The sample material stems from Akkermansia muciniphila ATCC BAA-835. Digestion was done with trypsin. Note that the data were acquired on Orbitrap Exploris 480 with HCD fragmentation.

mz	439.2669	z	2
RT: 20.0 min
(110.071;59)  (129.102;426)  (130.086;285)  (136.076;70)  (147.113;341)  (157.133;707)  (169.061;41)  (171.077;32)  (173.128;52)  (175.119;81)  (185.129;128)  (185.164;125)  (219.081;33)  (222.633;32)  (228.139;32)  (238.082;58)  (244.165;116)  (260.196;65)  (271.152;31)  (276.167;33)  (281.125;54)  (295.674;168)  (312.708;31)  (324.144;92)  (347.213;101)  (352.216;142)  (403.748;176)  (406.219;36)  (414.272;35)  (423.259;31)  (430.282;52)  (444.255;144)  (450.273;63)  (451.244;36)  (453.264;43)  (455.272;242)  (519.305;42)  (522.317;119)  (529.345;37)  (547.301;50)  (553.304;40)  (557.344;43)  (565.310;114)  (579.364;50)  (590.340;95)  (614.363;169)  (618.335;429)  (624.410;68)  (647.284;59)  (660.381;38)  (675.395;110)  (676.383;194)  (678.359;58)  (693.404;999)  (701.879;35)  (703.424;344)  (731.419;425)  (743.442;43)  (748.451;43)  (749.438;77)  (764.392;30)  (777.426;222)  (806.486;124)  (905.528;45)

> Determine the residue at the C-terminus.
That is lysine (K).

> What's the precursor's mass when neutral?
In daltons, 876.519, from (m/z − 1.00728) × 2.

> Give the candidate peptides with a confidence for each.
AINRYLK [firm, 99%]

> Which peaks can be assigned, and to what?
{"y1 +K": 147.113, "y2 +L": 260.196, "y3 +Y": 423.259, "y4 +R": 579.364, "y5 +N": 693.404, "y6 +I": 806.486, "y6++": 403.748, "b2 +AI": 185.129, "b4 +NR": 455.272, "b4++": 228.139, "b5 +Y": 618.335, "b6 +L": 731.419, "y1-H2O": 129.102, "y1-NH3": 130.086, "y5-NH3": 676.383, "a2": 157.133, "a5": 590.340, "a6": 703.424, "int(NR)": 271.152, "int(INRY)": 547.301, "imm Y": 136.076}

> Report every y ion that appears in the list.
y1, y2, y3, y4, y5 and y6.

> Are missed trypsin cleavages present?
Yes, 1; the enzyme did not cut after R4.

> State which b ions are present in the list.
b2, b4, b5 and b6.